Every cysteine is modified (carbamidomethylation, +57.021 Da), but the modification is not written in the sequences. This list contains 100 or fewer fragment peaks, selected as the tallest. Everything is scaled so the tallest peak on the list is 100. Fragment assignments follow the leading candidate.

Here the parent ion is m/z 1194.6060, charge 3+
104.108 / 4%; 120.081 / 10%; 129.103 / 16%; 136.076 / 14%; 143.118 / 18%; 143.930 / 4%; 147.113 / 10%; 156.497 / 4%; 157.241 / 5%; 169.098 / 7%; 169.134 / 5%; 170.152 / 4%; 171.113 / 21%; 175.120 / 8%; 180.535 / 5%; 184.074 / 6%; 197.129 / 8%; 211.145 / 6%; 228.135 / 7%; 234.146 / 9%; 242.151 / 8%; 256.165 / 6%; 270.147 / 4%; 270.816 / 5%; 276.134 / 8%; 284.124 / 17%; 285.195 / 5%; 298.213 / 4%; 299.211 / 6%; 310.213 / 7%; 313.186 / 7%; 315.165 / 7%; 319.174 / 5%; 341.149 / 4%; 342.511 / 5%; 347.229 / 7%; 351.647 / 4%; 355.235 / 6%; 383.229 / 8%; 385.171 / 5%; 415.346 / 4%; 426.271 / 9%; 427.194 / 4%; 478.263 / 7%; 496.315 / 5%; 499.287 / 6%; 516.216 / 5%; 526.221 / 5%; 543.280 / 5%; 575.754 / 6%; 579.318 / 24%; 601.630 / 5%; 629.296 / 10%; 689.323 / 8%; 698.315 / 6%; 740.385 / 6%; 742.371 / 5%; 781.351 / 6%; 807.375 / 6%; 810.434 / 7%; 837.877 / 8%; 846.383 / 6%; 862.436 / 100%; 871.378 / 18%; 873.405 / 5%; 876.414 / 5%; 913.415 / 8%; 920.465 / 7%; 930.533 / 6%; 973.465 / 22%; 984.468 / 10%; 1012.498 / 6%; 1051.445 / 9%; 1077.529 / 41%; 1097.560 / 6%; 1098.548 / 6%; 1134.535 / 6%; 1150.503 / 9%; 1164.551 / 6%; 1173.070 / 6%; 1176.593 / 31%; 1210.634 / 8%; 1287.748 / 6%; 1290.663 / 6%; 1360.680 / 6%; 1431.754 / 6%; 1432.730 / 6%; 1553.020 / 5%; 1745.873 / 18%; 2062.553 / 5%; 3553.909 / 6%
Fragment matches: 147.11 = y1 +K | 234.15 = y2 +S | 347.23 = y3 +L | 478.26 = y4 +M | 579.32 = y5 +T | 862.44 = y8 +PAD | 1077.53 = y10 +SQ | 1176.59 = y11 +V | 1431.75 = y14 +AAI | 1051.45 = b10 | 526.22 = b10++ | 1150.50 = b11 +V | 575.75 = b11++ | 689.32 = b13++ +NL | 1360.68 = b28++ | 129.10 = y1-H2O | 973.47 = y9-NH3 | 781.35 = b16-NH3++ | 837.88 = b17-NH3++ | 242.15 = IAG internal | 256.17 = AAI internal | 276.13 = AGF internal | 284.12 = PAD internal | 298.21 = LIA internal | 315.17 = VSQ internal | 355.24 = GLIA internal | 385.17 = PADT internal | 516.22 = PADTM internal | 629.30 = PADTML internal | 120.08 = immonium F
ID: KDM(+15.99)SDSAQTAVNLGSGLIAGFAAAIVSQPADTMLSK (90%)
Mods: oxidation on M3
Calculated mass: 3580.7753 Da
Matched intensity: 50%
Backbone bonds with an ion: 12 of 35
Protein match: Mitochondrial phosphate carrier protein (NCU05390, Q1K8S4)
Protein positions: 217-252
Observed mass: 3580.796 Da
Residues whose order the peaks leave open: K1-A10, N12-L13, G14-A22, A23-I25, S27-Q28, P29-D31

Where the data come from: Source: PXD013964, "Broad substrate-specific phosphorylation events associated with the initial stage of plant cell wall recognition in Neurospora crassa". The sample was taken from Neurospora crassa. Recorded for this sample: strain: FGSC 2489; genotype: wild type; medium: Vogel's salts, pre-grown on 2% sucrose; treatment: D-xylose; dose: 2 mM; time: 2 minute. Peptides were produced with trypsin as the protease. The mass spectrometer was Q Exactive.